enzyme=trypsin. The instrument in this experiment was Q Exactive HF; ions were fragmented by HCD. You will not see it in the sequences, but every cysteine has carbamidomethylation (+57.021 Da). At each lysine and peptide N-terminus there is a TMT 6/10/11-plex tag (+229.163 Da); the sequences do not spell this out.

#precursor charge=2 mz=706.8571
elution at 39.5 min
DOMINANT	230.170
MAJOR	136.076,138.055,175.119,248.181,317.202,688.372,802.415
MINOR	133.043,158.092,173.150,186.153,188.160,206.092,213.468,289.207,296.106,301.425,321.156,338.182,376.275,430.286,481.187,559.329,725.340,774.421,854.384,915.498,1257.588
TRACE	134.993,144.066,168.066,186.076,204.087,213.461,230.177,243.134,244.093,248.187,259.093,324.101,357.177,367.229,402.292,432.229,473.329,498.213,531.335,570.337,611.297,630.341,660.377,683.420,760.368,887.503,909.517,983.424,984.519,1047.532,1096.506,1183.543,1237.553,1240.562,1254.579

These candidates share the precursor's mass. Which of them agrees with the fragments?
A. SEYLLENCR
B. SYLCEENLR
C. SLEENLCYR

Select C (SLEENLCYR).

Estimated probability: 99%
Assigned peaks:
* 133.043 = imm(C(cam))
* 136.076 = imm(Y)
* 158.092 = y(1)-NH3
* 175.119 = y(1)
* 230.170 = intact tag
* 243.134 = int LE
* 244.093 = int EN
* 259.093 = int EE
* 289.207 = a(1)
* 296.106 = int CY-CO
* 317.202 = b(1)
* 321.156 = y(2)-NH3
* 324.101 = int CY
* 338.182 = y(2)
* 357.177 = int ENL
* 402.292 = a(2)
* 430.286 = b(2)
* 481.187 = y(3)-NH3
* 498.213 = y(3)
* 531.335 = a(3)
* 559.329 = b(3)
* 611.297 = y(4)
* 660.377 = a(4)
* 688.372 = b(4)
* 725.340 = y(5)
* 774.421 = a(5)
* 802.415 = b(5)
* 854.384 = y(6)
* 887.503 = a(6)
* 915.498 = b(6)
* 983.424 = y(7)
* 1096.506 = y(8)